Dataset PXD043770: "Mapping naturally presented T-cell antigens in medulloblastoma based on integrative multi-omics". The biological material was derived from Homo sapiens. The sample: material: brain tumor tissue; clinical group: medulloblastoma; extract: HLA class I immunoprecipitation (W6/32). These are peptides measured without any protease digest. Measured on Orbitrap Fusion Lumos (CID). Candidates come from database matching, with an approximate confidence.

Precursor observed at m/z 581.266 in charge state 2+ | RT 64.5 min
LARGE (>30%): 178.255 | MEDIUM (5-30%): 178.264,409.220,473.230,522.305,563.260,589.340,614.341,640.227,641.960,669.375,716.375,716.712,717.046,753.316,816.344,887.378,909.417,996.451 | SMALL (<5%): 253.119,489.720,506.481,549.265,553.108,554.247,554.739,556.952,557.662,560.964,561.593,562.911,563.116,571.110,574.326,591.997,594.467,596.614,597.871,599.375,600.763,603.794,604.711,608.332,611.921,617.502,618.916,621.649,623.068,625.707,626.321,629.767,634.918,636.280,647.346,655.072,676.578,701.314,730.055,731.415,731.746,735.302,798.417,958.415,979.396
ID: DTM(ox)EFIRSF
Certainty: 99%
Other contenders: none found
Modifications: oxidation on M3; Matched intensity: 23%; Bond coverage: 7 of 8; Source protein: Centriolar coiled-coil protein of 110 kDa (CCP110, O43303); Protein positions: 829-837; Protein's organism: Homo sapiens
Explained peaks: y3 at 409.220; b6 at 753.316; b7 at 909.417; y4 at 522.305; y5 at 669.375; b5 at 640.227; b8 at 996.451; y7++ at 473.230; p-CH4SO++ at 549.265; b6-H2O at 735.302; y6 at 798.417; y2 at 253.119; b8-H2O++ at 489.720